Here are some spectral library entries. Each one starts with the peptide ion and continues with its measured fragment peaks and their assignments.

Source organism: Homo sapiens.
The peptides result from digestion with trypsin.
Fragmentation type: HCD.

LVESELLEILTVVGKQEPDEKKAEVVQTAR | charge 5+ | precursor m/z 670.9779
129.1017,9999
136.0748,1561
173.1275,3527 "internal-TV-CO"
175.1179,4231 "y1"
185.1642,8495 "a2"
187.1429,5545 "internal-LT-CO"
199.1796,2527 "internal-LL-CO"
201.1222,4127 "internal-TV"
213.1586,3335 "b2"
215.1375,5133 "internal-LT"
217.0805,2456 "internal-ES"
227.1745,2019 "internal-LL"
229.1162,2043 "internal-VE"
243.1337,5433 "internal-EL"
244.1642,2898
356.2148,1474 "internal-ELL"
400.2646,2279
441.1964,2821
516.0790,1545
545.3370,1556
574.3325,2406 "y5"
586.2931,1903
624.9799,1750
638.3388,2333 "y17^3"
659.1226,1507
664.3474,2402
668.3330,2144
704.3836,2296 "y19^3"
707.3399,1514
719.3945,1954
735.8967,3637 "y13^2"
738.0666,9482 "y20^3"
749.7081,2095
750.3799,2379
769.7556,2045
773.9230,2641
775.7606,1896 "y21^3"
776.0947,3035 "y21^3 M+1"
782.9341,2600
814.4198,2546
818.7503,1480
822.1162,1581
827.4258,1593
828.7491,2631
850.4667,2598 "b23^3"
853.4365,1555
856.4676,7112 "y23^3"
864.4429,4804 "y15^2"
873.4702,5591 "y8"
894.1653,2791 "y24^3"
897.4501,3864
931.8612,1514 "y25^3"
932.1958,4081 "y25^3 M+1"
957.0030,9916 "y17^2"
1001.5737,2421 "y9"
1006.5439,4729 "y18^2"
1045.5770,1512
1054.2184,1550
1098.5776,2185
1106.6001,4954 "y20^2"
1229.4967,1577
1875.0286,2171
1902.9045,1941
1998.6619,2090
Confidence in the match: 0.99